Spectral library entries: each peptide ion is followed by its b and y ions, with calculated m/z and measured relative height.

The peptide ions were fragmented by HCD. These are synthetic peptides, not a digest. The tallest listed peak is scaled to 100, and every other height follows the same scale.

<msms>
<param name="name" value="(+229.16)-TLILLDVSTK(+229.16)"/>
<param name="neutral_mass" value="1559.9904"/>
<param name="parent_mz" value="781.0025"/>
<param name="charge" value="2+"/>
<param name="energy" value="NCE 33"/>
<productMz>331.218 376.276 444.302 477.323 557.386 564.355 663.424 670.470 778.451 783.554 891.535 898.581 997.649 1004.619 1084.682 1117.703 1185.729 1230.787</productMz>
<relInt>47 37 73 26 100 50 87 68 65 44 56 63 18 56 8 23 3 14</relInt>
<ann>"b1" "y1" "b2" "y2" "b3" "y3" "y4" "b4" "y5" "b5" "y6" "b6" "b7" "y7" "b8" "y8" "b9" "y9"</ann>
</msms>

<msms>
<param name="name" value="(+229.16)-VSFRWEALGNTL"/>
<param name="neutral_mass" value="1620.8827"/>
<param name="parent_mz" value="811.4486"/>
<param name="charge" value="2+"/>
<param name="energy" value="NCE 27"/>
<productMz>233.150 329.239 347.193 404.214 416.271 517.298 517.785 553.303 563.339 588.335 609.845 638.356 695.377 719.440 745.901 1034.562 1059.558 1105.599 1218.683 1275.705 1293.659</productMz>
<relInt>20 32 3 4 7 8 28 11 4 7 35 12 49 7 100 7 4 9 8 5 16</relInt>
<ann>"y2" "b1" "y3" "y4" "b2" "y5" "b6^2+" "b7^2+" "b3" "y6" "b8^2+" "b9^2+" "b10^2+" "b4" "b11^2+" "b6" "y9" "b7" "b8" "b9" "y11"</ann>
</msms>

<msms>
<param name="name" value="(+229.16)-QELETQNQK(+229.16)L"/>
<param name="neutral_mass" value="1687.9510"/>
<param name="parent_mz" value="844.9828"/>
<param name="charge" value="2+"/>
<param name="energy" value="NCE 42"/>
<productMz>358.229 487.271 489.360 600.355 617.418 729.398 731.461 779.435 830.446 859.520 958.504 960.568 1072.547 1089.610 1200.606 1202.694 1331.737</productMz>
<relInt>72 100 33 43 16 48 18 3 19 9 14 13 13 10 9 5 3</relInt>
<ann>"b1" "b2" "y2" "b3" "y3" "b4" "y4" "b9^2+" "b5" "y5" "b6" "y6" "b7" "y7" "b8" "y8" "y9"</ann>
</msms>

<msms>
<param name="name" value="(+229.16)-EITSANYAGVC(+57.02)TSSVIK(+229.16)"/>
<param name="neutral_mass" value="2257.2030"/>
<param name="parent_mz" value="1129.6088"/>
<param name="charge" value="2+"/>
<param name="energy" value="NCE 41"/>
<productMz>359.213 376.276 472.297 489.360 573.345 588.428 660.377 675.460 731.414 762.492 845.457 863.540 950.506 1008.520 1023.571 1079.557 1136.578 1179.661</productMz>
<relInt>100 81 37 29 29 8 22 7 16 8 26 3 2 9 3 6 7 2</relInt>
<ann>"b1" "y1" "b2" "y2" "b3" "y3" "b4" "y4" "b5" "y5" "b6" "y6" "y16^2+" "b7" "y7" "b8" "b9" "y9"</ann>
</msms>

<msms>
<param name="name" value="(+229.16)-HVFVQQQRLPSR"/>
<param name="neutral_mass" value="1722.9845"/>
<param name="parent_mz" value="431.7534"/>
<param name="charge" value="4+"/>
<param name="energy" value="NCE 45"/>
<productMz>175.119 184.118 233.652 262.151 359.204 367.229 442.757 466.298 472.288 506.786 556.320 613.366 629.854</productMz>
<relInt>28 9 1 4 24 100 2 30 11 4 4 8 1</relInt>
<ann>"y1" "b1^2+" "b2^2+" "y2" "y3" "b1" "y7^2+" "b2" "y4" "y8^2+" "y9^2+" "b3" "y10^2+"</ann>
</msms>

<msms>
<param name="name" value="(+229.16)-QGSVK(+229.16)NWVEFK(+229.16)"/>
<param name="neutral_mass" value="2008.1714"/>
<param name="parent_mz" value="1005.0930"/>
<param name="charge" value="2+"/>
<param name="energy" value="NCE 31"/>
<productMz>358.229 376.276 415.250 502.282 523.344 601.351 629.869 652.387 679.403 704.921 743.925 751.455 817.459 826.482 937.534 958.609 1051.577 1072.651 1258.731 1357.799 1408.835 1486.842 1633.910 1651.957</productMz>
<relInt>44 93 14 37 100 23 16 79 19 23 41 45 30 56 25 37 42 41 34 57 26 67 25 41</relInt>
<ann>"b1" "y1" "b2" "b3" "y2" "b4" "b7^2+" "y3" "b8^2+" "y7^2+" "b9^2+" "y4" "b10^2+" "y10^2+" "y5" "b5" "y6" "b6" "b7" "b8" "y7" "b9" "b10" "y10"</ann>
</msms>

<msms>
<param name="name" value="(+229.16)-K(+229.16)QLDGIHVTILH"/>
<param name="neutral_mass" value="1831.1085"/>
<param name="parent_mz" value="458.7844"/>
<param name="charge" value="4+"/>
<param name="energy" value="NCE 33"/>
<productMz>156.077 269.161 294.218 358.247 360.214 382.245 414.789 417.592 445.266 450.615 472.302 483.293 484.298 500.813 521.992 557.355 559.687 582.361 587.428 625.885 675.419 719.420 725.943 1000.619 1113.703</productMz>
<relInt>100 11 5 1 6 1 1 14 4 3 20 7 14 23 2 38 4 6 2 9 2 1 1 1 1</relInt>
<ann>"y1" "y2" "b1^2+" "b2^2+" "y6^2+" "y3" "b3^2+" "b7^3+" "y8^2+" "b8^3+" "b4^2+" "y4" "b9^3+" "b5^2+" "b10^3+" "b6^2+" "b11^3+" "y5" "b1" "b7^2+" "b8^2+" "y6" "b9^2+" "b5" "b6"</ann>
</msms>

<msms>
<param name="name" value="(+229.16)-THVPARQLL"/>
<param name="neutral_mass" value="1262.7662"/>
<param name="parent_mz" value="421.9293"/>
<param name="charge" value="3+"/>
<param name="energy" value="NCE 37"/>
<productMz>132.102 234.642 284.176 331.218 349.221 446.272 467.285 468.277 510.301 529.346 567.345 600.383 697.436 796.504</productMz>
<relInt>5 15 1 39 8 3 4 100 2 5 8 15 82 1</relInt>
<ann>"y1" "b2^2+" "b3^2+" "b1" "y6^2+" "b6^2+" "y8^2+" "b2" "b7^2+" "y4" "b3" "y5" "y6" "y7"</ann>
</msms>

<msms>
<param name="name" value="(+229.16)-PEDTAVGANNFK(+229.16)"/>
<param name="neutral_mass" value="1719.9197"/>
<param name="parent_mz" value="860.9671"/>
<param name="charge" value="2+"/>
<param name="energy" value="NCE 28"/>
<productMz>376.276 456.266 523.344 571.292 637.387 672.340 743.377 751.430 822.467 842.446 879.489 899.467 970.504 978.557 1049.594 1084.547 1150.642 1198.590 1265.669 1345.659</productMz>
<relInt>33 23 15 100 10 13 26 13 10 36 46 8 8 13 10 5 36 5 5 5</relInt>
<ann>"y1" "b2" "y2" "b3" "y3" "b4" "b5" "y4" "y5" "b6" "y6" "b7" "b8" "y7" "y8" "b9" "y9" "b10" "y10" "b11"</ann>
</msms>

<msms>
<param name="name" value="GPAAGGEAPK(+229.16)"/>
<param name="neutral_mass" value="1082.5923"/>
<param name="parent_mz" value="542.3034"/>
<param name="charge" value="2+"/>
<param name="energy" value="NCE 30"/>
<productMz>155.081 226.119 297.156 354.177 376.276 411.199 473.328 513.793 540.241 544.366 611.278 673.408 730.430 787.451 858.488 929.525</productMz>
<relInt>18 34 19 9 7 8 100 9 11 38 12 12 30 76 22 16</relInt>
<ann>"b2" "b3" "b4" "b5" "y1" "b6" "y2" "y9^2+" "b7" "y3" "b8" "y4" "y5" "y6" "y7" "y8"</ann>
</msms>

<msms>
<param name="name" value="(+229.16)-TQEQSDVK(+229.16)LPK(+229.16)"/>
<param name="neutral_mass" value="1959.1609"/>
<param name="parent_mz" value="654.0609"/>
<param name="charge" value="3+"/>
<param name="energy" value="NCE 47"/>
<productMz>331.218 376.276 459.276 472.339 473.328 521.873 586.413 588.319 687.885 716.378 803.410 918.437 1017.505</productMz>
<relInt>28 29 17 6 100 13 11 23 8 11 6 44 9</relInt>
<ann>"b1" "y1" "b2" "y4^2+" "y2" "y5^2+" "y3" "b3" "b8^2+" "b4" "b5" "b6" "b7"</ann>
</msms>

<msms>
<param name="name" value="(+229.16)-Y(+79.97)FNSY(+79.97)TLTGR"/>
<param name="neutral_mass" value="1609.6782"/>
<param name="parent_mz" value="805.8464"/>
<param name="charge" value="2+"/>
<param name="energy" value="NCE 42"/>
<productMz>175.119 232.140 333.188 446.272 473.200 547.320 620.268 734.311 790.349 821.343 877.382 991.424 1138.493 1165.421 1436.574</productMz>
<relInt>100 65 52 30 91 18 21 55 4 25 17 10 13 6 4</relInt>
<ann>"y1" "y2" "y3" "y4" "b1" "y5" "b2" "b3" "y6" "b4" "y7" "y8" "y9" "b6" "b9"</ann>
</msms>